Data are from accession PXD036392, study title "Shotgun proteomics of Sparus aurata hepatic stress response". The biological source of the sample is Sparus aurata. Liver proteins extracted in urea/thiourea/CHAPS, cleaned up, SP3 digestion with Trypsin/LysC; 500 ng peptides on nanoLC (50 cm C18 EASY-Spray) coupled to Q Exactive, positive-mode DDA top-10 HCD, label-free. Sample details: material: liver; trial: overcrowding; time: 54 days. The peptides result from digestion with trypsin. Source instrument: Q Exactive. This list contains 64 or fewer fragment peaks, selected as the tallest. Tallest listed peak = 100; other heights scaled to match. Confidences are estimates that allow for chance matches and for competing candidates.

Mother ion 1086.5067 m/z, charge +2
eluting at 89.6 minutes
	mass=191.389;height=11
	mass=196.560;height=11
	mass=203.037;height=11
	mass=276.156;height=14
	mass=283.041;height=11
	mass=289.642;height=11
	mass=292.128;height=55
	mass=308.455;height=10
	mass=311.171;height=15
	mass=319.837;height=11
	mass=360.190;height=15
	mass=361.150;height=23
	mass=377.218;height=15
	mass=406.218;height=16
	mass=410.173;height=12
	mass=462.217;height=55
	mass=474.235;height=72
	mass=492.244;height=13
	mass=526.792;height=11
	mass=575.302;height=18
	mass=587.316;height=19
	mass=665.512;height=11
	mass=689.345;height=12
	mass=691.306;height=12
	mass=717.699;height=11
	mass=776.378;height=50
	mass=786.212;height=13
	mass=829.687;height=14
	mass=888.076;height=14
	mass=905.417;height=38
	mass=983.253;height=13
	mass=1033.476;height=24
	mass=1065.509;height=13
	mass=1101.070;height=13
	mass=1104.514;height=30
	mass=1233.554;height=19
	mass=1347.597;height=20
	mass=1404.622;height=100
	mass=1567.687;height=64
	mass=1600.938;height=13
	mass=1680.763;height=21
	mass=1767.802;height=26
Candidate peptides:
  AGYLSLYGNEAQESNLGEEK	near certain
Modified residues: none | Chemical formula: C93H142N24O36 | Mass error: -1.4 ppm | Bonds covered: 15 of 19 | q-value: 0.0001 | Precursor neutral mass: 2170.999 Da | Residues the ladder does not order: A1-Y3, L4-S5, E19-K20
Annotation: y2+ 276.16; y4+ 462.22; y5+ 575.30; y6+ 689.35; y7+ 776.38; y8+ 905.42; y9+ 1033.48; y10+ 1104.51; y11+ 1233.55; y12+ 1347.60; y13+ 1404.62; y14+ 1567.69; y15+ 1680.76; b3+ 292.13; b5+ 492.24; b17+ 1767.80; b5-H2O+ 474.24; b6-H2O+ 587.32